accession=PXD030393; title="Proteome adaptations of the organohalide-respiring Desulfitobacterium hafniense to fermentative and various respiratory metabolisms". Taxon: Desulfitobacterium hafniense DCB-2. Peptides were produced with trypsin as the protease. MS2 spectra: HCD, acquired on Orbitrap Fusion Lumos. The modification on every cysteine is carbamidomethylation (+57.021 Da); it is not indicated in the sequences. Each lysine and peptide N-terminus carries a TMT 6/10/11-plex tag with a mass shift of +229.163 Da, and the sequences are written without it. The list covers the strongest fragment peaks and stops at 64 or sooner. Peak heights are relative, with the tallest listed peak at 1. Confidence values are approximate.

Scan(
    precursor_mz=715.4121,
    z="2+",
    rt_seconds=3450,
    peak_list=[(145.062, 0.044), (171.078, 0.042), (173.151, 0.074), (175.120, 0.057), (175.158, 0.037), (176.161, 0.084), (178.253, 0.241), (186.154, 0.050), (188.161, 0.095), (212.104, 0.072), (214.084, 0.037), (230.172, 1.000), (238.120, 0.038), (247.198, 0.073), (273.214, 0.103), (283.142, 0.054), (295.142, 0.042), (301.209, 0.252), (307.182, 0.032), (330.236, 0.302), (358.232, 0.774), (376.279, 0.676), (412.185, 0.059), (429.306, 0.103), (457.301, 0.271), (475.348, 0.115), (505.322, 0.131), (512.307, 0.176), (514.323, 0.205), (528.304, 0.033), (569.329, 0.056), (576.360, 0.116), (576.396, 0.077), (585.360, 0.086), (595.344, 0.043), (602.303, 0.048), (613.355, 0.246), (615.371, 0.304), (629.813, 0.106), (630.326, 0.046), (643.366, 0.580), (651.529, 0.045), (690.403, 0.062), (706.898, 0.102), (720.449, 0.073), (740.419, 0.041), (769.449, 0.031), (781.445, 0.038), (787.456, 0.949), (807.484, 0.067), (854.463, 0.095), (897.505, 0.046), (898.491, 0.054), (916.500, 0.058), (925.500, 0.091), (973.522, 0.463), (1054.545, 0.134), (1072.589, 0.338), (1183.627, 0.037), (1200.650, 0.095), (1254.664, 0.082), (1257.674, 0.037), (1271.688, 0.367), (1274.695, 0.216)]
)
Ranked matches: {"QVGEPNAEK": "99%"}
Calculated mass: 1428.7978 Da
Mass error: +8.3 ppm
Share of listed intensity explained: 68%
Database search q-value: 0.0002
Observed mass: 1428.810 Da
Residues whose order the peaks leave open: none
Marked peaks:
| m/z | ion |
|---|---|
| 376.28 | y1 |
| 505.32 | y2 |
| 576.36 | y3 |
| 690.40 | y4 |
| 787.46 | y5 |
| 916.50 | y6 |
| 973.52 | y7 |
| 1072.59 | y8 |
| 358.23 | b1 |
| 457.30 | b2 |
| 514.32 | b3 |
| 643.37 | b4 |
| 740.42 | b5 |
| 854.46 | b6 |
| 925.50 | b7 |
| 1054.55 | b8 |
| 769.45 | y5-H2O |
| 898.49 | y6-H2O |
| 330.24 | a1 |
| 429.31 | a2 |
| 615.37 | a4 |
| 897.51 | a7 |
| 706.90 | p-NH3^2+ |
| 212.10 | internal PN |
| 283.14 | internal PNA |
| 412.19 | internal EPNA |
| 230.17 | tag ion |